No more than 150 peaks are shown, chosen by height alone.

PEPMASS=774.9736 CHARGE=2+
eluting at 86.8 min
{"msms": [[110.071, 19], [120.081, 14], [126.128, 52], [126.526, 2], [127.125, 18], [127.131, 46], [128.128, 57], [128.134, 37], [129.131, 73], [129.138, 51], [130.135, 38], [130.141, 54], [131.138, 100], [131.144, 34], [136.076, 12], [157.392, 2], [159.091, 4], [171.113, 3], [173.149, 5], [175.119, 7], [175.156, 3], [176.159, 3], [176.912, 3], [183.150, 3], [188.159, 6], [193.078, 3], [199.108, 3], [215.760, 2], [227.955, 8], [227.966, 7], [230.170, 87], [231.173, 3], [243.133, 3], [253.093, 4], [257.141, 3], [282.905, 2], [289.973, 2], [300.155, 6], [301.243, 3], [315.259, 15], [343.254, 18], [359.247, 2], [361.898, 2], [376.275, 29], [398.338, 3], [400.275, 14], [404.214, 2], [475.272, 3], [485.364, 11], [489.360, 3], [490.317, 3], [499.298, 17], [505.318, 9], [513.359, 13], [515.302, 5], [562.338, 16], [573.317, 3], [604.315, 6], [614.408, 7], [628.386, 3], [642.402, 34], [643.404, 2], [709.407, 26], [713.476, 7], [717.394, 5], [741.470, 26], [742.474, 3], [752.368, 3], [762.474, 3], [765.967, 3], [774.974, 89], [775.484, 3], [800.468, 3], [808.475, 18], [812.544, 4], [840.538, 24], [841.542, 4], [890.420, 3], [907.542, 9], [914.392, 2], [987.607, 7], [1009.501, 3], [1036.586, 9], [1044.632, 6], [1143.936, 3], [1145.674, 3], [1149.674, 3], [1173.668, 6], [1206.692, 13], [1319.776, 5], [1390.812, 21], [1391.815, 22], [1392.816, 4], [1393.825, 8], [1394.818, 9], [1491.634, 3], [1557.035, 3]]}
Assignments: 131.138 = reporter ion, 774.974 = prec²⁺, 230.170 = tag ion, 129.131 = reporter ion, 128.128 = reporter ion, 130.141 = reporter ion, 126.128 = reporter ion, 129.138 = reporter ion, 127.131 = reporter ion, 130.135 = reporter ion, 128.134 = reporter ion, 642.402 = b4, 131.144 = reporter ion, 376.275 = y1, 741.470 = b5, 709.407 = y4, 840.538 = b6, 343.254 = b1, 127.125 = reporter ion, 808.475 = y5, 562.338 = y3, 315.259 = a1, 400.275 = b2, 120.081 = imm(F), 1206.692 = y9, 513.359 = b3, 485.364 = a3, 1036.586 = y7, 907.542 = y6, 505.318 = y2, 713.476 = a5, 987.607 = b7, 614.408 = a4, 300.155 = internal GLE, 1173.668 = b9, 1044.632 = b8, 841.542 = b6 13C, 812.544 = a6, 231.173 = tag ion 13C, 243.133 = internal LE, 171.113 = internal GL, 1149.674 = y8, 765.967 = prec-H2O²⁺, 742.474 = b5 13C, 1145.674 = a9, 359.247 = y1-NH3, 643.404 = b4 13C
Possible sequences:
1. [+229.1629]-LGLEVVFGEK[+229.1629] (high)
PTMs: a TMT 6/10/11-plex tag on the N-terminus and a TMT 6/10/11-plex tag on K10; Molecular formula: C67[13C]8H123N13[15N]2O19; Bond coverage: 9 of 9; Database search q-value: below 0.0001; Observed mass: 1547.933 Da

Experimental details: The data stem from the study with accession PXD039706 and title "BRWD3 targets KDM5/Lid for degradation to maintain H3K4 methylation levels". The biological source of the sample is Drosophila melanogaster. Sample conditions: material: embryos; time: 18-24 h after egg laying; extract: anti-HA immunoprecipitation; mixed conditions: BRWD3-HA IP and Oregon-R control IP, 3 replicates each. Cleaved with trypsin. Fragment spectra were generated by HCD and measured on Orbitrap Fusion.